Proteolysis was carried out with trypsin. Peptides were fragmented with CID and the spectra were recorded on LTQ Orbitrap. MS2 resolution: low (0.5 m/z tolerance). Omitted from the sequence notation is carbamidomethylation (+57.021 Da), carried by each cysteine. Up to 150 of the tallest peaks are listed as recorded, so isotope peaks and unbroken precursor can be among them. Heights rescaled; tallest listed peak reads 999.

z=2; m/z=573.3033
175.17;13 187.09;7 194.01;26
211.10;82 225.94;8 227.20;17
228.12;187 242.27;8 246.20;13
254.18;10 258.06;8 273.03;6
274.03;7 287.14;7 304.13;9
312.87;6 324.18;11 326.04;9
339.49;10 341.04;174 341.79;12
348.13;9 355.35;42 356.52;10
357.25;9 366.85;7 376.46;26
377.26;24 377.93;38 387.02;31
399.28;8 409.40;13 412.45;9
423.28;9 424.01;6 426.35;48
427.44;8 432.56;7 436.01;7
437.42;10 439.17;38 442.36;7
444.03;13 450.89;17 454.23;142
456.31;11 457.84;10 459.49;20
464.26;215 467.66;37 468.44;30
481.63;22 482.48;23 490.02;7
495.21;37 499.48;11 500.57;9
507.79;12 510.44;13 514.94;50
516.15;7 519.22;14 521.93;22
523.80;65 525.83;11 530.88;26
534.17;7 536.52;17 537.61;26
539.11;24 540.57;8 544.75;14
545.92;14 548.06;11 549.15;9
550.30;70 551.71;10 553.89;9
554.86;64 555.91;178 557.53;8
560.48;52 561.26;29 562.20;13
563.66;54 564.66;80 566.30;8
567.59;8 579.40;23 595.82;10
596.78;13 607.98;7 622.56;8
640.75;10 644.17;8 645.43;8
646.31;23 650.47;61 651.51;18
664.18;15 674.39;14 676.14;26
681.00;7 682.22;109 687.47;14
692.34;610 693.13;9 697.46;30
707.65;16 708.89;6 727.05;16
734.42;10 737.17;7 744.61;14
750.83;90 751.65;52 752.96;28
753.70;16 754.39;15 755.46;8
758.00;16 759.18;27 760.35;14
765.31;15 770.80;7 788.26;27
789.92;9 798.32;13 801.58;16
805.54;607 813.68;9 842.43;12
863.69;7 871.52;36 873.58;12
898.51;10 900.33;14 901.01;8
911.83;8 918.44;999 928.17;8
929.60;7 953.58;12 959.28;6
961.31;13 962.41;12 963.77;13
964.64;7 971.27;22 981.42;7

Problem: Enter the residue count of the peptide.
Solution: Peptide length = 9 residues.

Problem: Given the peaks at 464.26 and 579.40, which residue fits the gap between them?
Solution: Spacing 115.14 -> aspartate (D), residue mass 115.03.

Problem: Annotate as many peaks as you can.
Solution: 464.26 -> y3, 579.40 -> y4, 692.34 -> y5, 805.54 -> y6, 918.44 -> y7, 523.80 -> y8^2+, 228.12 -> b2, 341.04 -> b3, 454.23 -> b4, 682.22 -> b6, 971.27 -> b8, 788.26 -> y6-17, 211.10 -> b2-17, 550.30 -> b5-17

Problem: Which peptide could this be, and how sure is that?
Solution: VQLLLDCER
Probability correct: 99%
Lower-ranked matches: none

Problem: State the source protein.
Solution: Chemotaxis protein CheW (cheW_2, A0A1F2PGC1, Acetobacterium wieringae), residues 142 to 150.

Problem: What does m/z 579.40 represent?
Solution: The ion at m/z 579.40 is y4, corresponding to the last 4 residues (DCER), charge 1+.